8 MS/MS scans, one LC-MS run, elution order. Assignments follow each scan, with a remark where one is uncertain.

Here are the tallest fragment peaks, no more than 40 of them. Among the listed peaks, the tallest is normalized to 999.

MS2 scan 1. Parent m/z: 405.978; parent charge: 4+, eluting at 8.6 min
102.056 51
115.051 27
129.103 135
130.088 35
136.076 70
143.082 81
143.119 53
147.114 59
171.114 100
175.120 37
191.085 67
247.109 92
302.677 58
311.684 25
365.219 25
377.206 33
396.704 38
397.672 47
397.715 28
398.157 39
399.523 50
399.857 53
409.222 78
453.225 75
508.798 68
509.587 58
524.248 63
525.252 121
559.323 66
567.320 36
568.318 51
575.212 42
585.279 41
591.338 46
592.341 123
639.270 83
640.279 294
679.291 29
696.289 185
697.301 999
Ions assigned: 175.120: y1+, 525.252: y10-H2O++, 585.279: y5+
Possible peptides:
1. LQALKGQPTVTHDGR - toss-up
Precursor neutral mass: 1619.883 Da

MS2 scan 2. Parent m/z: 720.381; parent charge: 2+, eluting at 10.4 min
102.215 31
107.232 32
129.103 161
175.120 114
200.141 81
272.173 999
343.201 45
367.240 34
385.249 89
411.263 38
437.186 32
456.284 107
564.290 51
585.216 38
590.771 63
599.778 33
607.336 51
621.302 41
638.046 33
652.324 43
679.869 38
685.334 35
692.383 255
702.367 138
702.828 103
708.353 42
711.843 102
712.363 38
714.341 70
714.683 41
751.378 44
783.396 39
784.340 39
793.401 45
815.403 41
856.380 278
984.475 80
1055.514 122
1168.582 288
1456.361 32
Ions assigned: 175.120: y1+, 200.141: int(AK), 272.173: y2+, 367.240: b4-H2O+, 385.249: b4+, 456.284: b5+, 585.216: int(PEEND), 856.380: y7+, 984.475: y8+, 1055.514: y9+, 1168.582: b11+
Possible peptides:
1. SALLAKPEENDPR - very likely
Chemical formula: C61H102N18O22
Backbone bonds with an ion: 5 of 12
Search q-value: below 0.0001
Source protein: D-tagatose-1,6-bisphosphate aldolase subunit GatY (DEACI_1561, A0A8S0W2R3)
Precursor neutral mass: 1438.747 Da

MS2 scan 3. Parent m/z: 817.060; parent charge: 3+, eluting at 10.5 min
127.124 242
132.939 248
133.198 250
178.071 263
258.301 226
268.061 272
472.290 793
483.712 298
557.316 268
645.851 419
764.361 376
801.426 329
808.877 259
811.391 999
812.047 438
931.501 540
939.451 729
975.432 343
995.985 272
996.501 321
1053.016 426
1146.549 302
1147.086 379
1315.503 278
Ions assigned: 472.290: y4+, 811.391: precursor-NH3+++, 931.501: y9+, 939.451: y19++, 995.985: y20++, 1053.016: y21++
Possible peptides:
1. SAGENLSGDRGDSSGKDSSGIPVTR - toss-up
Precursor neutral mass: 2448.158 Da

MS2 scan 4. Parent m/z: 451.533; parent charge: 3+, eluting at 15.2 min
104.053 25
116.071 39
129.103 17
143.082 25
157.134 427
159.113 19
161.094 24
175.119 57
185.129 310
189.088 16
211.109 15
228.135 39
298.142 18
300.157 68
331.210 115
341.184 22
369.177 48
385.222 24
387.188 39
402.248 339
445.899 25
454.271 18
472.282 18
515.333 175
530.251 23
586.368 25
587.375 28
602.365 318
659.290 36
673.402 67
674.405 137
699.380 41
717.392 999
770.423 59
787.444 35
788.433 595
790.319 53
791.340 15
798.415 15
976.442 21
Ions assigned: 104.053: immonium M, 161.094: a2+, 175.119: y1+, 189.088: b2+, 530.251: y4+, 659.290: y5+, 790.319: y6+, 976.442: y8+
Possible peptides:
1. STGMSVMEMSHR - very likely
Chemical formula: C52H89N17O19S3
Backbone bonds with an ion: 6 of 11
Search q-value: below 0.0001
Source protein: Phosphoserine aminotransferase (serC, A0A8S0XUR1)
Precursor neutral mass: 1351.577 Da
Probable co-eluting peptide: LADSLAGVR, charge 2, m/z 451.26; its peaks: 185.129: b2+, 300.157: b3+, 331.210: y3+, 387.188: b4+, 402.248: y4+, 515.333: y5+, 602.365: y6+, 717.392: y7+, 788.433: y8+

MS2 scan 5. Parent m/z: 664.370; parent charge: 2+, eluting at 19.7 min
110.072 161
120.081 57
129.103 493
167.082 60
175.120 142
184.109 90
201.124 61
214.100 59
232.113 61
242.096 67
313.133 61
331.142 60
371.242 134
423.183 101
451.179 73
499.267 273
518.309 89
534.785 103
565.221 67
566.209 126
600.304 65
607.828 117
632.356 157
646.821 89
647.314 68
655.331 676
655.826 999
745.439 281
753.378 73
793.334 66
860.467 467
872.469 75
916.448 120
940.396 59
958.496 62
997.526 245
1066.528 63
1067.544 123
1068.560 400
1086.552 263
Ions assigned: 129.103: y1-H2O+, 607.828: y11++, 753.378: y7+, 916.448: y8+, 1086.552: y10+
Possible peptides:
1. LKGLYGESYGLK - very likely
Chemical formula: C62H98N14O18
Backbone bonds with an ion: 4 of 11
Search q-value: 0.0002
Source protein: histidine kinase (DEACI_1336, A0A8S0VWB6)
Precursor neutral mass: 1326.725 Da

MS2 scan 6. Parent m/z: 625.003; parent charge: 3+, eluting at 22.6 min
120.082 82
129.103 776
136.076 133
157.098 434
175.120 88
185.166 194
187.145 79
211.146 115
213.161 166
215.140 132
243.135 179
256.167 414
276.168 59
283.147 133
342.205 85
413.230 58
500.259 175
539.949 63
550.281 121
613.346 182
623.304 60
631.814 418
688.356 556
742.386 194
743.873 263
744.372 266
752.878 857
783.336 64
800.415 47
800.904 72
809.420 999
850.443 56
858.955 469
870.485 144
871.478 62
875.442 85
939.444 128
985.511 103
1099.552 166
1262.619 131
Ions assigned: 129.103: a2+, 136.076: immonium Y, 157.098: b2+, 175.120: y1+, 185.166: int(VL-CO), 213.161: int(VL), 215.140: int(LE-CO), 243.135: int(LE), 256.167: b3+, 276.168: y2+, 342.205: int(VLE), 413.230: y3+, 500.259: y4+, 539.949: y13+++, 550.281: y9++, 613.346: y5+, 623.304: y10-NH3++, 631.814: y10++, 688.356: y11++, 742.386: y6+, 743.873: y12-H2O++, 744.372: y12-H2O++ iso1, 752.878: y12++, 800.415: y13-H2O++, 800.904: y13-NH3++, 809.420: y13++, 850.443: y14-NH3++, 858.955: y14++, 870.485: y7+, 985.511: y8+, 1099.552: y9+, 1262.619: y10+
Possible peptides:
1. GVVLELYNDKELSHTR - near certain
Chemical formula: C82H133N23O27
Backbone bonds with an ion: 14 of 15
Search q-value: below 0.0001
Source protein: CRISPR-associated protein APE2256 (DEACI_0431, A0A8S0WQR9)
Precursor neutral mass: 1871.987 Da

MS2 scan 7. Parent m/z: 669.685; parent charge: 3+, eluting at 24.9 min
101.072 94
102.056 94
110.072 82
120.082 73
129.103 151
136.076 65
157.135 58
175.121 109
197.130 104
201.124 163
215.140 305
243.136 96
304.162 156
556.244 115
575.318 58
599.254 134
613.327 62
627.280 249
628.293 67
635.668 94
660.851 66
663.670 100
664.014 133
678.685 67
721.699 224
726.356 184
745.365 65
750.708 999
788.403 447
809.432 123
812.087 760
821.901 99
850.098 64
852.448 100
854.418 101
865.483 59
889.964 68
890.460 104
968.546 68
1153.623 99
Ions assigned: 101.072: immonium Q, 102.056: a1+, 110.072: immonium H, 175.121: y1+, 201.124: a2+, 304.162: y2+, 556.244: y4+, 613.327: b5+, 627.280: y5+, 663.670: precursor-H2O+++, 664.014: precursor-NH3+++, 726.356: y6+, 852.448: b15++, 854.418: y7+, 889.964: y15++, 890.460: y15++ iso1, 968.546: b8+, 1153.623: b10+
Possible peptides:
1. EVLDRLIENAQVAHDER - near certain
Chemical formula: C84H139N27O30
Backbone bonds with an ion: 9 of 16
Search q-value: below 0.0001
Source protein: Fumarate hydratase (DEACI_0125, A0A8S0W653)
Precursor neutral mass: 2006.033 Da

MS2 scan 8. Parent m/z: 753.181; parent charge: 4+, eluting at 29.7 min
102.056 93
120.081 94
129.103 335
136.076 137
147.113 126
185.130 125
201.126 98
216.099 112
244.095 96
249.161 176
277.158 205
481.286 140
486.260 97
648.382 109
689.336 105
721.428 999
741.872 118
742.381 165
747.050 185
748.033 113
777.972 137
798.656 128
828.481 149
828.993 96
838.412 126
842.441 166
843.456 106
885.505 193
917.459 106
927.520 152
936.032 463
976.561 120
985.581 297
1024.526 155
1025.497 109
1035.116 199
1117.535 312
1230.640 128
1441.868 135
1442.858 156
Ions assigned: 102.056: immonium E, 129.103: y1-H2O+, 147.113: y1+, 185.130: b2+, 201.126: int(VT), 216.099: int(TN), 244.095: int(NE), 481.286: y12+++, 486.260: b5+, 721.428: y12++, 777.972: y13++, 828.481: y14++, 842.441: b8+, 885.505: y15++, 927.520: y16-NH3++, 936.032: y16++, 976.561: y17-H2O++, 985.581: y17++, 1035.116: y18++, 1441.868: y12+
Possible peptides:
1. LADSVINEVVVTNTIPLSEDKRIDKLK - very likely
Chemical formula: C132H229N35O44
Backbone bonds with an ion: 11 of 26
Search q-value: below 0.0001
Source protein: Ribose-phosphate pyrophosphokinase (prs, A0A8S0WE65)
Precursor neutral mass: 3008.695 Da

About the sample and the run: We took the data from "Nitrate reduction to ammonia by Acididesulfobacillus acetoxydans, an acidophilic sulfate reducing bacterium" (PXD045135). The analysed material came from Acididesulfobacillus acetoxydans. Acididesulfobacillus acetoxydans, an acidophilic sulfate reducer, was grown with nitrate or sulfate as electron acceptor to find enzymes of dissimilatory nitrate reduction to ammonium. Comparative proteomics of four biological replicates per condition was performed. Sample details: strain: DSM 29876; material: cells; medium: anoxic basal medium with glycerol and yeast extract; time: mid-exponential phase; treatment: nitrate as electron acceptor (20 mM nitrate). Digestion protease: trypsin. The measurements used Orbitrap Exploris 480 as the mass spectrometer and HCD for fragmentation.